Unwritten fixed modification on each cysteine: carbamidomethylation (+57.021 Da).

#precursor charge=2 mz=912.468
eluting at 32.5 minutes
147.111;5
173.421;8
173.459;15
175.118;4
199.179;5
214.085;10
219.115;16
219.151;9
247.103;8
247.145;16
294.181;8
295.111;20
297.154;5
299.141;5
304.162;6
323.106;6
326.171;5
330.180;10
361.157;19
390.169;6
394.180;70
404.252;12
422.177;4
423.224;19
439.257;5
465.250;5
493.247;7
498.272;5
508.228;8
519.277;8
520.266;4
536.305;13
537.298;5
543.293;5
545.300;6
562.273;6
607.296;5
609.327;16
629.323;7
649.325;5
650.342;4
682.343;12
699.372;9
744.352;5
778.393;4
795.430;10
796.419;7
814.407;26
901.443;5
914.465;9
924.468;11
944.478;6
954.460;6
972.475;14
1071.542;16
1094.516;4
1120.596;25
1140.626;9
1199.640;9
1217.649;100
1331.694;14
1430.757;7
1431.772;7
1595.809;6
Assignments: 147.111 -> y1; 219.151 -> a2; 247.145 -> b2; 294.181 -> int(PPV); 295.111 -> int(FM(+15.99)); 326.171 -> int(PVE); 330.180 -> b3-CH4SO; 361.157 -> int(M(+15.99)VN); 394.180 -> b3; 404.252 -> y4; 423.224 -> int(PPVE); 439.257 -> int(PVEL); 493.247 -> b4; 519.277 -> y5; 536.305 -> int(PPVEL); 543.293 -> b5-CH4SO; 607.296 -> b5; 609.327 -> y11++; 682.343 -> y6; 699.372 -> int(PPVELY); 778.393 -> y7-NH3; 795.430 -> y7; 924.468 -> y8; 1120.596 -> y10; 1199.640 -> y11-H2O; 1217.649 -> y11; 1331.694 -> y12; 1430.757 -> y13; 1431.772 -> y13 iso1
Potential peptides:
- VFM(+15.99)VNPPVELYDSAVK (confident)
PTMs: oxidation on M3; Monoisotopic mass: 1822.9175 Da; Bond coverage: 11 of 15; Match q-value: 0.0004; Protein match: Serine/threonine protein kinase (HMPREF0397_2114, D5RFX9); Taxon: Fusobacterium nucleatum; Measured neutral mass: 1822.921 Da

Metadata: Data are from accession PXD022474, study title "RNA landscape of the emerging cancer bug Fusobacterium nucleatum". Material from Fusobacterium nucleatum subsp. nucleatum ATCC 23726 was analysed. Sample details: strain: ATCC 23726. Proteins were subjected to digestion with trypsin. The instrument was Orbitrap Fusion, and the fragmentation method was HCD.